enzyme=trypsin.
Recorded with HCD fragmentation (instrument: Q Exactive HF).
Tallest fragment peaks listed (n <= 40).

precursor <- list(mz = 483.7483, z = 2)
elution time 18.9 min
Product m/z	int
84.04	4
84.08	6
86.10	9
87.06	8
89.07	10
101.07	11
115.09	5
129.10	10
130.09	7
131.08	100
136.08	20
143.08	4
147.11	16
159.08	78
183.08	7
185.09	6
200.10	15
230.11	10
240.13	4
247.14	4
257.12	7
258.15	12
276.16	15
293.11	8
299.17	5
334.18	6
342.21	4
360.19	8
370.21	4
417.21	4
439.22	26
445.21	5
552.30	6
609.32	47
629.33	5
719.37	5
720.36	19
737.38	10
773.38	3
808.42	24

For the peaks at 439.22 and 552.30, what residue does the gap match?
The spacing of 113.08 matches leucine or isoleucine (L/I), whose residue mass is 113.08.

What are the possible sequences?
SAAQGLYEK (0.99)

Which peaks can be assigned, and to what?
84.04 = imm E-H2O, 84.08 = imm K-NH3, 86.10 = imm L/I, 101.07 = imm Q, 115.09 = int. AA-CO, 129.10 = y1-H2O+, 130.09 = y1-NH3+, 131.08 = a2+, 136.08 = imm Y, 143.08 = int. AA, 147.11 = y1+, 159.08 = b2+, 200.10 = int. AQ, 230.11 = b3+, 257.12 = int. AQG, 258.15 = y2-H2O+, 276.16 = y2+, 293.11 = int. YE, 299.17 = int. QGL, 334.18 = int. GLY, 360.19 = y6-H2O++, 370.21 = int. AQGL, 439.22 = y3+, 552.30 = y4+, 609.32 = y5+, 719.37 = y6-H2O+, 720.36 = y6-NH3+, 737.38 = y6+, 808.42 = y7+